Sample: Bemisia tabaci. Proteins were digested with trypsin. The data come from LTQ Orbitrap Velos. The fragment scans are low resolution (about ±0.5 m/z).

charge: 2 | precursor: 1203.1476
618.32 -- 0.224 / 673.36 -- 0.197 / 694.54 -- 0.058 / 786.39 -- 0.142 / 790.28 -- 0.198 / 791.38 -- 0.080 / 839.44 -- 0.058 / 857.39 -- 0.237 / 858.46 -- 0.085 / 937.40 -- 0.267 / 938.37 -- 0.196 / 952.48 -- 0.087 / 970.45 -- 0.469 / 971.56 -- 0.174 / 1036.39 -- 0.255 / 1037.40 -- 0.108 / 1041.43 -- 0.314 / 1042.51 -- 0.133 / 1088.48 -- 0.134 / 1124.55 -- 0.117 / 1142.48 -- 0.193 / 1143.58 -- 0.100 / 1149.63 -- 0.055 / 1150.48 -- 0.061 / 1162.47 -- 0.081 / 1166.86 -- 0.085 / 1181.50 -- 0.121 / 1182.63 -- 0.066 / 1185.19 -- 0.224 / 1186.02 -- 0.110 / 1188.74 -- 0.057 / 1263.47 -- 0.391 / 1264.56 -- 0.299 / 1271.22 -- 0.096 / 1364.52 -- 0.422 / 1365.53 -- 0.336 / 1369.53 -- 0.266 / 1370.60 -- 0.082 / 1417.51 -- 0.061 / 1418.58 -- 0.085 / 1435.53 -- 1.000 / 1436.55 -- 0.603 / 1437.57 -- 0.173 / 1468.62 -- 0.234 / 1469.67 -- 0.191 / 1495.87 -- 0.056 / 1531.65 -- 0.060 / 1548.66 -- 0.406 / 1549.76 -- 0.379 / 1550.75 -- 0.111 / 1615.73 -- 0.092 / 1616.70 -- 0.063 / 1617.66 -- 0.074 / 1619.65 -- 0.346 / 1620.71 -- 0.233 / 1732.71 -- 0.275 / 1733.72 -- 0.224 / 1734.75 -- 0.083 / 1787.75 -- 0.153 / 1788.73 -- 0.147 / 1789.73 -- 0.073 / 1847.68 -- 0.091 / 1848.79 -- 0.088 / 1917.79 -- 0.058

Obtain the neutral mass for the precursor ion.
2404.281 Da, from (m/z − 1.00728) × 2.

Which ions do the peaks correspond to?
618.32 [y6] | 790.28 [y8] | 937.40 [y9] | 1036.39 [y10] | 1149.63 [y11] | 1263.47 [y13] | 1364.52 [y14] | 1435.53 [y15] | 1548.66 [y16] | 1619.65 [y17] | 1732.71 [y18] | 1847.68 [y19] | 673.36 [b6] | 786.39 [b7] | 857.39 [b8] | 970.45 [b9] | 1041.43 [b10] | 1142.48 [b11] | 1369.53 [b14] | 1468.62 [b15] | 1615.73 [b16] | 1787.75 [b18] | 1417.51 [y15-18] | 1418.58 [y15-17] | 1531.65 [y16-17] | 839.44 [b8-18] | 952.48 [b9-18] | 1124.55 [b11-18] | 1181.50 [b12-18] | 791.38 [y8 isotope] | 858.46 [b8 isotope] | 938.37 [y9 isotope] | 971.56 [b9 isotope] | 1037.40 [y10 isotope] | 1042.51 [b10 isotope] | 1143.58 [b11 isotope] | 1182.63 [b12-18 isotope] | 1264.56 [y13 isotope] | 1365.53 [y14 isotope] | 1370.60 [b14 isotope] | 1436.55 [y15 isotope] | 1469.67 [b15 isotope] | 1549.76 [y16 isotope] | 1616.70 [b16 isotope] | 1620.71 [y17 isotope] | 1733.72 [y18 isotope] | 1788.73 [b18 isotope] | 1848.79 [y19 isotope]

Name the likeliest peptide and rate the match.
KSTLQDLAIATGGLVFGDEGTAIK
Posterior probability: 0.99

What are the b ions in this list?
b6, b7, b8, b9, b10, b11, b14, b15, b16 and b18.

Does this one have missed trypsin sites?
1 missed: after K1.

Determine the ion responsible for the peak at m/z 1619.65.
Identity of m/z 1619.65: y17 - the last 17 residues (AIATGGLVFGDEGTAIK), charge 1+.

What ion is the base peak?
For m/z 1435.53, the assignment is y15: the last 15 residues (ATGGLVFGDEGTAIK), charge 1+.